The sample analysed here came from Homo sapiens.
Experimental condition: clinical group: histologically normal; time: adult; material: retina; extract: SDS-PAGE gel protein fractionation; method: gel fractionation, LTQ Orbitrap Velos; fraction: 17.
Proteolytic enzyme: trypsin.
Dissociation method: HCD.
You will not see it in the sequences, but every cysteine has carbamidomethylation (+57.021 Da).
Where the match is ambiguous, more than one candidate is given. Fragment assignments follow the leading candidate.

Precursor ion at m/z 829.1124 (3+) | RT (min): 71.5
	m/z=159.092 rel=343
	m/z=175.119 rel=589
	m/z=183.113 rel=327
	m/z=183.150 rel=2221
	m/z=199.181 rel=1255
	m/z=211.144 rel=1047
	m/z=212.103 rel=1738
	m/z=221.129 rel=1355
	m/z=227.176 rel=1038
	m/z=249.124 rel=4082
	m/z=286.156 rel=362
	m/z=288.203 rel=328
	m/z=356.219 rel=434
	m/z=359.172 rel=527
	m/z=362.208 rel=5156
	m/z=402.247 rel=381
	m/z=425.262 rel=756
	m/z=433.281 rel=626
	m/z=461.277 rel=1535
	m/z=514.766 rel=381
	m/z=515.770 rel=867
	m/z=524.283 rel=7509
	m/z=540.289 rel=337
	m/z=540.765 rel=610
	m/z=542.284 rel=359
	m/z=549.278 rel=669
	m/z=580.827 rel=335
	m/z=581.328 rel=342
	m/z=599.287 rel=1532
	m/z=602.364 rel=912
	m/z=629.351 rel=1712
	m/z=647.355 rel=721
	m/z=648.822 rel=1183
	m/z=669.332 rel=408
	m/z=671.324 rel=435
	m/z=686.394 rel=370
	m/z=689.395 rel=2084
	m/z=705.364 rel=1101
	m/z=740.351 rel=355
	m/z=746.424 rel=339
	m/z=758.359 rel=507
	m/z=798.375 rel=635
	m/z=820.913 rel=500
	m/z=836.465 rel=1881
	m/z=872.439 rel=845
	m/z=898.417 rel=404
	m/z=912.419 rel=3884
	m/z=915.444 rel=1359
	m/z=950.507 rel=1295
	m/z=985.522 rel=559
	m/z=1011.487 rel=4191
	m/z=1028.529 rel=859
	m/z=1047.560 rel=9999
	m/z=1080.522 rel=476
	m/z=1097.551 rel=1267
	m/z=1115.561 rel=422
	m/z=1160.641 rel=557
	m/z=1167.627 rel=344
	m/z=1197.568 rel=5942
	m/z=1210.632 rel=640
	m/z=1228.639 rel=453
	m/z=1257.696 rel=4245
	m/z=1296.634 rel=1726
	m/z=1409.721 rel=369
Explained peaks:
ion	m/z
y1	175.119
y2	288.203
y3	402.247
y5	602.364
y6	689.395
y7	836.465
y8	950.507
y9	1047.560
y9(2+)	524.283
y10	1160.641
y10(2+)	580.827
y11	1257.696
y11(2+)	629.351
b2	227.176
b3	356.219
b5	542.284
b6	671.324
b7	758.359
b8	915.444
b9	1028.529
b9(2+)	514.766
b10	1115.561
b11	1228.639
y9-17(2+)	515.770
b7-18	740.351
b8-17	898.417
b10-18	1097.551
b10-18(2+)	549.278
b11-18	1210.632
a2	199.181
int(LP-28)	183.150
int(LP)	211.144
int(PN)	212.103
int(PNF)	359.172
y10(2+) 13C	581.328
Ranking:
#1 LLEGEESR(cit)ISLPLPNFSSLNLR (0.99)
Modifications: citrullination on R8
Precursor mass error: -2.8 ppm
Share of listed intensity explained: 55%
From protein: Vimentin (VIM, P08670)
Residues: 403-424
Observed mass: 2484.315 Da
Residues whose order the peaks leave open: G4-E5, S18-L19